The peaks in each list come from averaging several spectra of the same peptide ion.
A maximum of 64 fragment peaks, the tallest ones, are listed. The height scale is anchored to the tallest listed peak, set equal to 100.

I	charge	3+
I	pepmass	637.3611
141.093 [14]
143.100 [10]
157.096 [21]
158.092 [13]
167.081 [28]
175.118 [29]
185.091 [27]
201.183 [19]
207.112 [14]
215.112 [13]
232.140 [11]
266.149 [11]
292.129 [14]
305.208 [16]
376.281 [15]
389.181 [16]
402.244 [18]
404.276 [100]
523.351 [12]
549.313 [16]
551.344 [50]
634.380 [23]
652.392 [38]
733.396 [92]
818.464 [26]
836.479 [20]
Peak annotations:
  157.10 PS-CO internal
  158.09 y1-NH3
  167.08 PS-H2O internal
  175.12 y1
  185.09 PS internal
  215.11 y2-NH3
  232.14 y2
  292.13 SFG internal
  305.21 whole tag
  376.28 a1
  389.18 PSFG internal
  402.24 y4
  404.28 b1
  523.35 a2
  549.31 y5
  551.34 b2
  634.38 b3-H2O
  652.39 b3
  733.40 y7
  818.46 b5-H2O
  836.48 b5
Proposed peptides: {"[iTRAQ8plex]-VFTPSVIEPSFGIGR": "secure, 99%"}
Modifications: an iTRAQ 8-plex tag on the N-terminus; Elemental formula: C82[13C]7H140N21[15N]O24; Monoisotopic mass: 1909.0616 Da; Protein: Glycine--tRNA ligase, mitochondrial 1 (At1g29880, O23627); Protein positions: 568-582; Species: Arabidopsis thaliana

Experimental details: Material from Arabidopsis thaliana was analysed. Tandem mass spectra were obtained by HCD.